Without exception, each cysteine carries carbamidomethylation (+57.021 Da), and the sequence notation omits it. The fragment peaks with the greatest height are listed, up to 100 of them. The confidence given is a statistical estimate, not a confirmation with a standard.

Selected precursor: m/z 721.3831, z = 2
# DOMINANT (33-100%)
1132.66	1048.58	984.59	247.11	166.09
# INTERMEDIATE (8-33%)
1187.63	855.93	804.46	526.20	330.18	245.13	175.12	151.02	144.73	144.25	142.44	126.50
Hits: {"VM(+15.99)FPFIIQM(+15.99)KR": 0.90}
Modifications: oxidation on M2 and oxidation on M9
Molecular formula: C67H108N16O15S2
Calculated mass: 1440.7621 Da
Error: -7.3 ppm
Matched intensity: 47%
Backbone bonds with an ion: 4 of 10
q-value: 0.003
Protein match: Hemerythrin HHE cation binding domain protein (Fjoh_4057, A5FCK3)
Position in protein: 139-149
Organism: Flavobacterium johnsoniae
Precursor neutral mass: 1440.752 Da
Order not fixed by the main ion series: V1-M2, P4-F5, I6-K10
Annotation: {"175.12": "y1", "804.46": "y6", "1048.58": "y8", "247.11": "b2", "984.59": "y8-64", "330.18": "b3-64"}

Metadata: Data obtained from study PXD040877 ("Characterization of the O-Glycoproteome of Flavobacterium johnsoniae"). Biological source: Flavobacterium johnsoniae UW101. Sample details: strain: UW101; material: soluble fraction; extract: SDS-PAGE gel bands, trypsin digest. Enzyme: trypsin. Data were collected on Orbitrap Fusion Lumos.